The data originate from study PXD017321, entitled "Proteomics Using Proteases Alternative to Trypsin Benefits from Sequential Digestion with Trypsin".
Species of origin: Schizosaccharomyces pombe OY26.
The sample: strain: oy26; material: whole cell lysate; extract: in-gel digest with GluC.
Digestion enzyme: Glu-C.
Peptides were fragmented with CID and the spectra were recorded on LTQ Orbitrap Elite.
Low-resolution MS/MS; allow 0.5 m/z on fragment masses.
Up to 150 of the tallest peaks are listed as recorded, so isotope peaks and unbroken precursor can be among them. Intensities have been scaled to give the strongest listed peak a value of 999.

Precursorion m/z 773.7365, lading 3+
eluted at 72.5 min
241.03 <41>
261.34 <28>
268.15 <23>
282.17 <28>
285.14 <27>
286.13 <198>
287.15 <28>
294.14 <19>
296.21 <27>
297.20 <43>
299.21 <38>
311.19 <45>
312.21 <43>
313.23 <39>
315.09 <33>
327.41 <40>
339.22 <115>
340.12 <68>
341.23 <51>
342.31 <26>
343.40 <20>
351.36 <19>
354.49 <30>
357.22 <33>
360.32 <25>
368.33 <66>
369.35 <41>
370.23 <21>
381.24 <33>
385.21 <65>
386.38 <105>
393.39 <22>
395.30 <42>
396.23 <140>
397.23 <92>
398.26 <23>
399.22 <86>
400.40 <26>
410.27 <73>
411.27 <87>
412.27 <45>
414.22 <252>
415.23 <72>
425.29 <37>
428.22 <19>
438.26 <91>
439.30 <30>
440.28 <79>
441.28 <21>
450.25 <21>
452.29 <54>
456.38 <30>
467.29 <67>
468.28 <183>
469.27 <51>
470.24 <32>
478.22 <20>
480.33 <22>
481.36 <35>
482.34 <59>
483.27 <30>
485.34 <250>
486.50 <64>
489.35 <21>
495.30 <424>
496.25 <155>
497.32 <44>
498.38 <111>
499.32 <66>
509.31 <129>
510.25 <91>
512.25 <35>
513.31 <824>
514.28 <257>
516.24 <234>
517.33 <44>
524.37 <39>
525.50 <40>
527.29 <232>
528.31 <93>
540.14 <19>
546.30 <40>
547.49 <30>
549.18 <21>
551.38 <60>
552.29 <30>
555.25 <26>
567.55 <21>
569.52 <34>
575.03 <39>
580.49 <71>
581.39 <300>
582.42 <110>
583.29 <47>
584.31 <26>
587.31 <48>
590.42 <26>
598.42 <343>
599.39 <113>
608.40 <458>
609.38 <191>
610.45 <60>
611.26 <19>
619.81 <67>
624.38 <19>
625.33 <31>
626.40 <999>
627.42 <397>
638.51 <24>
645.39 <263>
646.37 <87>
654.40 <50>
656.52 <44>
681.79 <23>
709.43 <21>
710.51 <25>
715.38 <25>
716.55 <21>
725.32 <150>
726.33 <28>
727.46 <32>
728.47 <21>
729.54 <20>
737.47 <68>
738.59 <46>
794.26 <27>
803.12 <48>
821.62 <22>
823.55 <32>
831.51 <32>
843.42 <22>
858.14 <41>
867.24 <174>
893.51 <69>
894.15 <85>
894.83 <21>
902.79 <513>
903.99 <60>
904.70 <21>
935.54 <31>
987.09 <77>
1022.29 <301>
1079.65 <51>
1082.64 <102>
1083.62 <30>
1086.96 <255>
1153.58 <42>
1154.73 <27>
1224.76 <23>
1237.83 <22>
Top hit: KLATVPSGGAAAAAAPAAAGGAAPAAEE (0.90)
Modifications: none; Molecular formula: C99H163N29O35; Explained intensity: 30%; Backbone bonds with an ion: 9 of 27; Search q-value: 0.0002; Protein: Large ribosomal subunit protein P2C (rpp203, O14317); Taxon: Schizosaccharomyces pombe; Measured neutral mass: 2318.188 Da
Peak identities:
ion	m/z
y5	516.24
y6	587.31
y8	715.38
y10	843.42
y13	1082.64
y14	1153.58
b4	414.22
b5	513.31
b22++	867.24
b23++	902.79
b26++	1022.29
b4-H2O	396.23
b5-H2O	495.30
a5	485.34
b4 13C	415.23
b5-H2O 13C	496.25
b5 13C	514.28
y5 13C	517.33
y13 13C	1083.62
y14 13C	1154.73